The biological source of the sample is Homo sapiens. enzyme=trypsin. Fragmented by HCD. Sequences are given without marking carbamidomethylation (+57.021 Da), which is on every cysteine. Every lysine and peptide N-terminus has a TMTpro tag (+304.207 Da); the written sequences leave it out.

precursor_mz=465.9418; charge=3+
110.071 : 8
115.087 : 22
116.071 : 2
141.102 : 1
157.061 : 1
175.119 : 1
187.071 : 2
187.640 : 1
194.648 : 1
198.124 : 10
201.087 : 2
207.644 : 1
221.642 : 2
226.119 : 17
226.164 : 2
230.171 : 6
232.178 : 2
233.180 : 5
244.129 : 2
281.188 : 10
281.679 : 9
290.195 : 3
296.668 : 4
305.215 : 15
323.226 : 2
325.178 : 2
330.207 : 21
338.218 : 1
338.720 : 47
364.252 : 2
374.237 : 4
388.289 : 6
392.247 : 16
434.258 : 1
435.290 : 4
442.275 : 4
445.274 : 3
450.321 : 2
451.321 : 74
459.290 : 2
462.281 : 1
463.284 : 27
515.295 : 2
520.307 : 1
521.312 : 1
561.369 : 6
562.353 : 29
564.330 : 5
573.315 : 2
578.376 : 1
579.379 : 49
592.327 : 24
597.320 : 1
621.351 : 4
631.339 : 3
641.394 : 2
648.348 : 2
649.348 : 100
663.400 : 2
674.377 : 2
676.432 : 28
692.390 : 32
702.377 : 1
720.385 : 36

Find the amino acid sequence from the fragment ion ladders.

Precursor at m/z 465.9418 and 3+, hence neutral mass 1394.804 Da.

Series: y; read from: C-terminus; start: water plus a proton (19.018):
y1 451.321: +432.303 = K(+304.21)
y2 579.379: +128.058 = Q
y3 676.432: +97.053 = P
Delta mass, final y ion to intact peptide (MH+): 719.38 = a gap that this step does not resolve

Series: b; read from: N-terminus; start: a proton (1.007):
b1 392.247: +391.240 = S with the terminal +304.21
b2 463.284: +71.037 = A
b3 592.327: +129.043 = E
b4 649.348: +57.021 = G
b5 720.385: +71.037 = A
(MH+ - H2O) less the final b ion: 657.42 = a gap that this step does not resolve

Match = SAEGAPQK, mass (calc.) = 1394.801 Da.

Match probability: 99%
Annotated peaks: internal EG = 187.071; internal PQ-CO = 198.124; internal AE = 201.087; internal PQ = 226.119; y1²⁺ = 226.164; y2-NH3²⁺ = 281.679; y2²⁺ = 290.195; whole tag = 305.215; y3-NH3²⁺ = 330.207; y3²⁺ = 338.720; a1 = 364.252; y4²⁺ = 374.237; b1 = 392.247; a2 = 435.290; b2-H2O = 445.274; y1 = 451.321; b2 = 463.284; y2-H2O = 561.369; y2-NH3 = 562.353; a3 = 564.330; y2 = 579.379; b3 = 592.327; a4 = 621.351; b4-H2O = 631.339; b4 = 649.348; y3 = 676.432; a5 = 692.390; b5-H2O = 702.377; b5 = 720.385